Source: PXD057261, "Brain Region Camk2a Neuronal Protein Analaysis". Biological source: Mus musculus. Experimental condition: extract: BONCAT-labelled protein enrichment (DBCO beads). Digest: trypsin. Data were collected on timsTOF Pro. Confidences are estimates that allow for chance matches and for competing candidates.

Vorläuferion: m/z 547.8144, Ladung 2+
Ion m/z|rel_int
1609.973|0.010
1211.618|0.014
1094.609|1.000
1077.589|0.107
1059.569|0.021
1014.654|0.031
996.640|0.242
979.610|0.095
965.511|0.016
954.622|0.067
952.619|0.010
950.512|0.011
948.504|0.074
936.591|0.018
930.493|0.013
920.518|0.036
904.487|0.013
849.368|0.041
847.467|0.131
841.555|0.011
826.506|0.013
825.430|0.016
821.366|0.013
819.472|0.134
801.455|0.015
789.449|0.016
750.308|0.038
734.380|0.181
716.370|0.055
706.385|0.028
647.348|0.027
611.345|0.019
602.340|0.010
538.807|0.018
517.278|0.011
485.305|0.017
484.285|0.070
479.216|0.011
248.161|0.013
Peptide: IRVDYSITK
How sure: 0.99
Alternative assignments: none in contention
Mods: none; Elemental formula: C49H83N13O15; Theoretical neutral mass: 1093.6132 Da; Explained intensity: 68%; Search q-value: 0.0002
Annotation:
  248.161 y2
  484.285 b4
  538.807 prec-18(2+)
  611.345 y5
  647.348 b5
  706.385 a6
  716.370 b6-18
  734.380 b6
  819.472 a7
  825.430 y7
  847.467 b7
  920.518 a8
  930.493 b8-18
  948.504 b8
  1094.609 prec